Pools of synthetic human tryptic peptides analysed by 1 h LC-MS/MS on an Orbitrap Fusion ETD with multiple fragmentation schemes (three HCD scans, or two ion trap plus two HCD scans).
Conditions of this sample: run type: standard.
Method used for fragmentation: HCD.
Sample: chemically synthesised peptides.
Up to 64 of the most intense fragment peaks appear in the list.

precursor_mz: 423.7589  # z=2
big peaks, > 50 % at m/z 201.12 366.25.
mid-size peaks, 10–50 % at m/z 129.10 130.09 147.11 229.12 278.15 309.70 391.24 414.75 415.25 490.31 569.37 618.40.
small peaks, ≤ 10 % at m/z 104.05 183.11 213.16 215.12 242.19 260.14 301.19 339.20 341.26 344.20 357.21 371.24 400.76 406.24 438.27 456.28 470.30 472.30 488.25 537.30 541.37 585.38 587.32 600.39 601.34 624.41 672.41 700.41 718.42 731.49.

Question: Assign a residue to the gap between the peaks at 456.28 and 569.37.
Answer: The separation is 113.09, consistent with leucine or isoleucine (L/I) at residue mass 113.08.

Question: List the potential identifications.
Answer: DLKVLMK [high]

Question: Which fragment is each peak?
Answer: y_1 (147.11) | y_2 (278.15) | y_3 (391.24) | y_4 (490.31) | y_5 (618.40) | y_5^2 (309.70) | y_6 (731.49) | y_6^2 (366.25) | b_2 (229.12) | b_3 (357.21) | b_4 (456.28) | b_5 (569.37) | b_6 (700.41) | y_1-H2O (129.10) | y_1-NH3 (130.09) | y_2-H2O (260.14) | y_4-H2O (472.30) | y_5-NH3^2 (301.19) | b_3-H2O (339.20) | b_4-H2O (438.27) | a_2 (201.12) | a_5 (541.37) | a_6 (672.41) | parent-H2O^2 (414.75) | parent-NH3^2 (415.25) | VL internal (213.16) | LK internal (242.19) | LKV internal (341.26) | VLM internal (344.20) | immonium M (104.05)